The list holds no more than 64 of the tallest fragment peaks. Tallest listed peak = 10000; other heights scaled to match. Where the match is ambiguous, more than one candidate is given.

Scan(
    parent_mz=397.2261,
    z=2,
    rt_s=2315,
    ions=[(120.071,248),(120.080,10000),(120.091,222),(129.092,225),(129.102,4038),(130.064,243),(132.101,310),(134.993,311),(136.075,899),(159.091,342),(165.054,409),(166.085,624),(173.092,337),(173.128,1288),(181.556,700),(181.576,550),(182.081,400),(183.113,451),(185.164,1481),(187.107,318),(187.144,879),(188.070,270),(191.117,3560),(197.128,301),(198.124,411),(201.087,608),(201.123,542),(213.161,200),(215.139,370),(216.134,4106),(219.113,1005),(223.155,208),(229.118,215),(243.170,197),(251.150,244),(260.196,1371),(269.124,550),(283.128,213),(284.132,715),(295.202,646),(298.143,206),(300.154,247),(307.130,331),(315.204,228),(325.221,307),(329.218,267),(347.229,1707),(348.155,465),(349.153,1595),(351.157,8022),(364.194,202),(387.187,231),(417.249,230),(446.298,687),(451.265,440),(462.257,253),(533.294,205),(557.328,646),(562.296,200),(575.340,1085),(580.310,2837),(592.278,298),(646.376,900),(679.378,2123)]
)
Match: FAEVSKL (0.99)
Mods: none | Molecular formula: C37H60N8O11 | Calculated mass: 792.4382 Da | Precursor mass error: -0.6 ppm | Share of listed intensity explained: 37% | Bond coverage: 6 of 6 | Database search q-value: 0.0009 | Cleavage: one end was not made by the enzyme | Residues whose order the peaks leave open: none
Fragment assignments: 132.101 = y1 +L; 260.196 = y2 +K; 347.229 = y3 +S; 446.298 = y4 +V; 575.340 = y5 +E; 646.376 = y6 +A; 219.113 = b2 +FA; 348.155 = b3 +E; 243.170 = y2-NH3; 329.218 = y3-H2O; 215.139 = y4-NH3^2+; 557.328 = y5-H2O; 191.117 = a2; 300.154 = internal AEV; 315.204 = internal VSK; 387.187 = internal AEVS; 120.080 = imm. F

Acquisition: Organism(s): Homo sapiens. Sarkosyl-insoluble, pronase-treated TDP-43 filaments dissolved in HFIP, reduced, alkylated, chymotrypsin-digested, STAGE-tip fractionated; nanoLC C18 (HSS T3) on Orbitrap Eclipse, DDA HCD MS2. Cleavage enzyme: chymotrypsin. The spectra come from Orbitrap Eclipse, and fragmentation was by HCD.